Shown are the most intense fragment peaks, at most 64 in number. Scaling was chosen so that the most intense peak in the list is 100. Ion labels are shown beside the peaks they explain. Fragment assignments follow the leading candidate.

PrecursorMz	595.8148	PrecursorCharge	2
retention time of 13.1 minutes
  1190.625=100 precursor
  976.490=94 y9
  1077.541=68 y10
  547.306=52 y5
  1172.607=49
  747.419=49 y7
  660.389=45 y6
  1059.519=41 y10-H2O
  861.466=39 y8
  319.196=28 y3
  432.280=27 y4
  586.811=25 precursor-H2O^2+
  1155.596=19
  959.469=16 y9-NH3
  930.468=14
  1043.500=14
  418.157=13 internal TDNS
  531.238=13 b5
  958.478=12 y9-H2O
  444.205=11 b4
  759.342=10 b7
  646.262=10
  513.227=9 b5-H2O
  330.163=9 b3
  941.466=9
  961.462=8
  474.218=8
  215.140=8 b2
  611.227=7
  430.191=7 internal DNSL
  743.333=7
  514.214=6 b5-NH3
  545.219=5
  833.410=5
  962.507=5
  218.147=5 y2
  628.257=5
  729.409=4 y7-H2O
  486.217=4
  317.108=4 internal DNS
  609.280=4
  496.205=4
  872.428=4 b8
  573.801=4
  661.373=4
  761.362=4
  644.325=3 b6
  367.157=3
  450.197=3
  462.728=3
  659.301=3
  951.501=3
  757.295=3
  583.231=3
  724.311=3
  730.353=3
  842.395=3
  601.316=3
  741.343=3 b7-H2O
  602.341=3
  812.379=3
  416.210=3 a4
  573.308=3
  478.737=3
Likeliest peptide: LTDNSLDITAK (secure)
Formula: C50H87N13O20
Calculated monoisotopic mass: 1189.6190 Da
Precursor mass error: -3.3 ppm
Cleavages seen: 9 of 10
Protein: Very long-chain fatty acid transport protein (FAT1, P38225)
Position in protein: 576-586
Precursor neutral mass: 1189.615 Da
Order taken from the database: A10-K11

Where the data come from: The specimen is from Saccharomyces cerevisiae. Vacuoles were isolated from wild-type and vps35 deletion Saccharomyces cerevisiae grown to stationary phase and analysed by label-free proteomics. The aim was to identify retromer cargoes that accumulate in vacuoles when the retromer subunit Vps35 is missing. Sample conditions: strain: BY4741; material: isolated vacuoles; genotype: vps35 deletion; time: stationary phase. Proteolysis: trypsin. The mass spectrometer was timsTOF Pro.